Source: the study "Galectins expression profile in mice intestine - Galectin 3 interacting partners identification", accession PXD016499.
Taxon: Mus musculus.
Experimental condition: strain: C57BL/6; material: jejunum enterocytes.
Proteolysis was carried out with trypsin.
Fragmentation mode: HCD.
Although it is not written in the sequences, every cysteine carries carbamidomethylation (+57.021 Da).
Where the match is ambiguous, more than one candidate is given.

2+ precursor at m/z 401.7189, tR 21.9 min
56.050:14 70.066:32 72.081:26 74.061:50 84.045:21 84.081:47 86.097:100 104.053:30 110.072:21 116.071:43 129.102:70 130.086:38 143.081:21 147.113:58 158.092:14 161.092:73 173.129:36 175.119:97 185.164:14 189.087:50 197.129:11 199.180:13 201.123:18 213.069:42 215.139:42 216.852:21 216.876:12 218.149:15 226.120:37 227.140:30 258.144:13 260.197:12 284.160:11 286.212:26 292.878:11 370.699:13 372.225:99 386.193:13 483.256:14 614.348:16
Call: TSLEPQK, 95%
Formula: C34H59N9O13; Calculated monoisotopic mass: 801.4232 Da; Error: +0.0 ppm; Explained intensity: 59%; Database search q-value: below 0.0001; Protein: 1-phosphatidylinositol 4,5-bisphosphate phosphodiesterase beta-3 (Plcb3, P51432); Protein positions: 530-536; Taxon: Mus musculus; Residues whose order the peaks leave open: T1-S2, L3-E4, P5-Q6
Fragment annotation: 86.097 [L/I immonium], 372.225 [y3], 161.092 [a2], 129.102 [y1-H2O], 147.113 [y1], 189.087 [b2], 74.061 [a1], 84.081 [K-NH3 immonium], 130.086 [y1-NH3], 226.120 [int PQ], 173.129 [int SL-CO], 70.066 [P immonium], 84.045 [E-H2O immonium], 201.123 [int SL], 614.348 [y5], 483.256 [y4-H2O], 258.144 [y2-NH3], 284.160 [b3-H2O]